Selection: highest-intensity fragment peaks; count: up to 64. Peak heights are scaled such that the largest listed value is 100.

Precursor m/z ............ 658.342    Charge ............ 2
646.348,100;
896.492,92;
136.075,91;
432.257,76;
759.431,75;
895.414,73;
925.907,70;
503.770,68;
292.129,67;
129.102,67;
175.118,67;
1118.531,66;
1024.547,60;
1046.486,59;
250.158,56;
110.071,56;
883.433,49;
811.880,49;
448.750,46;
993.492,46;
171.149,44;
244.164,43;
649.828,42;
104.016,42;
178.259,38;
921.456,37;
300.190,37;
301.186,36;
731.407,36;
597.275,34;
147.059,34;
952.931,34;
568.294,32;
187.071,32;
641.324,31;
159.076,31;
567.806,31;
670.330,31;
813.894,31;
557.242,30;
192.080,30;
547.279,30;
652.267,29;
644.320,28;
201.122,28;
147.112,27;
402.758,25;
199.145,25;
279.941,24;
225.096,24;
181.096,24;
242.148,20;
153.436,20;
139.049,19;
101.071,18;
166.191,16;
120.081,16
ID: YQQHIVDLSGR [confident]
Modified residues: none | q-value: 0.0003 | Residues the ladder does not order: Y1-Q2, L8-G10
Peak identities: 175.12 y1, 432.26 y4, 547.28 y5, 646.35 y6, 759.43 y7, 896.49 y8, 448.75 y8²⁺, 1024.55 y9, 292.13 b2, 557.24 b4, 670.33 b5, 503.77 y9-H2O²⁺, 567.81 y10-H2O²⁺, 568.29 y10-NH3²⁺, 649.83 prec-NH3²⁺, 201.12 int LS, 101.07 Q immonium, 110.07 H immonium, 136.08 Y immonium

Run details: Sample details: organism: Saccharomyces cerevisiae. The proteins underwent trypsin digestion. The peptide ions were fragmented by HCD.